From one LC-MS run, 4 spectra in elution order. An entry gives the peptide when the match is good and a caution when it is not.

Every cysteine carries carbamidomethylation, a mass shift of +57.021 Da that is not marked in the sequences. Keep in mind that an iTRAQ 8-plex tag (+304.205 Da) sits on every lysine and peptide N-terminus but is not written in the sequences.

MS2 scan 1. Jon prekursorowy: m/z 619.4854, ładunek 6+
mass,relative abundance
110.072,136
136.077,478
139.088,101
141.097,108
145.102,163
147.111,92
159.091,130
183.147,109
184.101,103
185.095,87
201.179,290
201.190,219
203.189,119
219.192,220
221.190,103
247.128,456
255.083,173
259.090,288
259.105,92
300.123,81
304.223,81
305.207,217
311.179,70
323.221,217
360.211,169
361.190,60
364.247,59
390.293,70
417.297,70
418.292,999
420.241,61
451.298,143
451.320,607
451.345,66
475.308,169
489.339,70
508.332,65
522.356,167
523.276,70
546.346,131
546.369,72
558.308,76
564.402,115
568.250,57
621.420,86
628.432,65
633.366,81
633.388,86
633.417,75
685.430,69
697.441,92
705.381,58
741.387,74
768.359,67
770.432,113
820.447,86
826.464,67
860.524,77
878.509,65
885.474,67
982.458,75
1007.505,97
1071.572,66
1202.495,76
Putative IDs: {"LGASPDSIANGIPLEDFGHGHPDPNLTYAK": "low, 55%", "something else": "low, 45%"}
Peak labels: imm. H at 110.07, imm. Y at 136.08, b1 at 418.29, y1 at 451.32, y2 at 522.36, b3 at 546.35, b4 at 633.39, y3 at 685.43

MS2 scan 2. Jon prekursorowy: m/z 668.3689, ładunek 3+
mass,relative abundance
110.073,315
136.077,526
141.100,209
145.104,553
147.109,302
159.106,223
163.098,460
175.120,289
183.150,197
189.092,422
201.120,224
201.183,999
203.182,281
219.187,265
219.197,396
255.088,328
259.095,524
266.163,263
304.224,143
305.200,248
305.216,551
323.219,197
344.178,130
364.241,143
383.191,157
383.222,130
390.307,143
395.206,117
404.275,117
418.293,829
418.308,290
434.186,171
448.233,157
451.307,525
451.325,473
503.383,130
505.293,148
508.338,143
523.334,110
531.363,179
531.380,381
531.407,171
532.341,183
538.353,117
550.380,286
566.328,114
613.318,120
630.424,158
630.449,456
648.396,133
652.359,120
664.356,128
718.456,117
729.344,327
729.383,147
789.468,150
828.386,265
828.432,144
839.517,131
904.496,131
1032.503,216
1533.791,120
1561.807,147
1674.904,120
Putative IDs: {"LLVLGGNGFVGSHICR": "moderate, 75%", "something else": "very low, 25%"}
Peak labels: imm. H at 110.07, y1 at 175.12, b1 at 418.29, y3 at 448.23, a2 at 503.38, b2 at 531.38, b3 at 630.45, y6 at 729.34, y9 at 1032.50

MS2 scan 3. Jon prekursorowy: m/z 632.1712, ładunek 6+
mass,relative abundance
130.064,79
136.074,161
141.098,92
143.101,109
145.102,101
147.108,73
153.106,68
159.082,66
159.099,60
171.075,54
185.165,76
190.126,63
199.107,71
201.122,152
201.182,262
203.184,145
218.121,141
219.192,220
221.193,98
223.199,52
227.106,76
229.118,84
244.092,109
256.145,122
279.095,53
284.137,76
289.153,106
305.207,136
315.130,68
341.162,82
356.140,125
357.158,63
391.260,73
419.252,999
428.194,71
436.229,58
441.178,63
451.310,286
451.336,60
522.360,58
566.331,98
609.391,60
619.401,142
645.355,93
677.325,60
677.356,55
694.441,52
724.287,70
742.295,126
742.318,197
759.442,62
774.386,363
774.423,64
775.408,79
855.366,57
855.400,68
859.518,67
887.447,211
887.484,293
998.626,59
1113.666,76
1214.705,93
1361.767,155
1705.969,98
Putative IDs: {"NPEEIPWGSAGADIIVESTGVFTDKDK": "high, 90%"}
Peak labels: internal GAD at 244.09, internal AGAD at 315.13, internal PEE at 356.14, a1 at 391.26, b1 at 419.25, y1 at 451.31, y2 at 566.33, b3 at 645.36, y8++ at 759.44, b4 at 774.39, b5 at 887.48, y3 at 998.63, y4 at 1113.67, y5 at 1214.71, y6 at 1361.77, y10 at 1705.97

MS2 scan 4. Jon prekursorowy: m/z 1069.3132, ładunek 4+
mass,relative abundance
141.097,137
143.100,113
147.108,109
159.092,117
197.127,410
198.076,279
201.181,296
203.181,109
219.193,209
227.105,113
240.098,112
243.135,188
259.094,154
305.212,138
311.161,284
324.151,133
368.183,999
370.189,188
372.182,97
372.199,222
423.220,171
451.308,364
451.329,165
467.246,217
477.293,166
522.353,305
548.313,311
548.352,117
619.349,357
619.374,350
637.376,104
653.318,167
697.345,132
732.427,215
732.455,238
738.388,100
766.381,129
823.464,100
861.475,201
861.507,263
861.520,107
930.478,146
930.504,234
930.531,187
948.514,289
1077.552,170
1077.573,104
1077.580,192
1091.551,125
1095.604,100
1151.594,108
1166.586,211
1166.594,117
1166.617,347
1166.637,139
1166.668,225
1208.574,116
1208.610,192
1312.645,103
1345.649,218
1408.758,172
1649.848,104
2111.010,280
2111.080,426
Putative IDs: {"TAAAIESFALEQLETNVAPPEVTELHGPDVMEEK": "high, 90%"}
Peak labels: tag ion at 305.21, internal PPEV at 423.22, b2 at 477.29, b4 at 619.37, b5 at 732.46, b6 at 861.51, b7-H2O at 930.53, b7 at 948.51, b8-H2O at 1077.58, y17++ at 1091.55, b8 at 1095.60, y7 at 1151.59, b9 at 1166.64, y8 at 1208.61, y9 at 1345.65, b11 at 1408.76, y16 at 2111.08

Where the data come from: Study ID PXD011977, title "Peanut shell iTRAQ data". The origin of the sample is Arachis hypogaea. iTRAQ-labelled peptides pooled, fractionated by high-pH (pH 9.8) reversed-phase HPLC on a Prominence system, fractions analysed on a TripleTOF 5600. Experimental condition: run type: fraction series; material: shell; extract: high-pH reversed-phase peptide fraction; itraq channels: mixed treatment conditions. The enzyme used for digestion was trypsin. Analysis was carried out on TripleTOF 5600.